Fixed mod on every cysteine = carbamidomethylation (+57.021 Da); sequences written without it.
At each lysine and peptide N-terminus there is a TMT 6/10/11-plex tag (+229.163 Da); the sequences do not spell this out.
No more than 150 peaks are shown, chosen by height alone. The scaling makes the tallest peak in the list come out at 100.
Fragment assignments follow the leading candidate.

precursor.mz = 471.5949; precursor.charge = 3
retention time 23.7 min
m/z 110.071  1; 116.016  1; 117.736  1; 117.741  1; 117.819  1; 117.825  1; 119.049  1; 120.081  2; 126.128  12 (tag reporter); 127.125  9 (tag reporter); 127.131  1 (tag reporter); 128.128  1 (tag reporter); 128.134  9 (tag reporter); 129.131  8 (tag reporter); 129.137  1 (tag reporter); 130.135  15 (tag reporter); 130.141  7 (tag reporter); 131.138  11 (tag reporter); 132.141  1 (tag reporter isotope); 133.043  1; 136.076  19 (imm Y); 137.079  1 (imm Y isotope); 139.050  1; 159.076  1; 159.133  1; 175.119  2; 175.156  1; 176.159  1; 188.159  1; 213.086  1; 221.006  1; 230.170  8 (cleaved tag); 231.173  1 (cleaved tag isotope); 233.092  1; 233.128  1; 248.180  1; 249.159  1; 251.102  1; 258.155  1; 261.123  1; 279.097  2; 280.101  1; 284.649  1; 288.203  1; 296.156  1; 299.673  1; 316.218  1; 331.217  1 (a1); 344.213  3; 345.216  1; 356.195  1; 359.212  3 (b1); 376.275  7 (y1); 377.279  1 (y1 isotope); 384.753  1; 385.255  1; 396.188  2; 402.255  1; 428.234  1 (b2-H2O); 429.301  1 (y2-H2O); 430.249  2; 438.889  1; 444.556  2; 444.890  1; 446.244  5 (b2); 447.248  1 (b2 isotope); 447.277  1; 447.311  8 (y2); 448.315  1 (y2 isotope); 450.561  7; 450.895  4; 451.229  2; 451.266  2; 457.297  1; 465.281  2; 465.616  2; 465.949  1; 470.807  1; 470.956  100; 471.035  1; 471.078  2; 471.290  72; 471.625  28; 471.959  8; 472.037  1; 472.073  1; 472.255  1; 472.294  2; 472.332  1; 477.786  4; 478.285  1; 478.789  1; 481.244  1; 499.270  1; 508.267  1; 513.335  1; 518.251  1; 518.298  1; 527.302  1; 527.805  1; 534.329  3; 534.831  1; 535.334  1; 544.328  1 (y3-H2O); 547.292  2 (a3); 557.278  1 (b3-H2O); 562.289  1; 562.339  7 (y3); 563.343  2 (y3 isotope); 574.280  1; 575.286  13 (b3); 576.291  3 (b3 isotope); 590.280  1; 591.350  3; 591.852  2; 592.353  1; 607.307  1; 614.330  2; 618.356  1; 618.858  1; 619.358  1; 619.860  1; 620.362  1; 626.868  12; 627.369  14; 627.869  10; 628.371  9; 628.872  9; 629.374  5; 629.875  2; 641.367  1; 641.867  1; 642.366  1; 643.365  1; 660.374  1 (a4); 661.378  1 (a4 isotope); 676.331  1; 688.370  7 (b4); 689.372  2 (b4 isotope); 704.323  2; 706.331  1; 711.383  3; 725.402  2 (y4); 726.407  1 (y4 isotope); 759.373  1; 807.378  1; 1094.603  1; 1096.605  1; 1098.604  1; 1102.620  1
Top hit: ESEIYDAK
Confidence: secure
Mods: only the fixed ones
Molecular formula: C57[13C]8H103N11[15N]2O21
Error: +2.0 ppm
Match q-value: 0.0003
Precursor neutral mass: 1411.763 Da
Probably co-isolated: EACNPYYLR/3 at m/z 472.24, with y1 175.119, y2 288.203, b2 430.249, y3 451.266, b3 590.280, y4 614.330, b4 704.323, y5 711.383

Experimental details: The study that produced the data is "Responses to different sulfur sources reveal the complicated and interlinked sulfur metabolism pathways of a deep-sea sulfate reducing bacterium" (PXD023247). Species of origin: Oceanidesulfovibrio marinus. Recorded for this sample: run type: fraction series; strain: CS1; material: cells. enzyme=trypsin. Measured on Q Exactive Plus (HCD).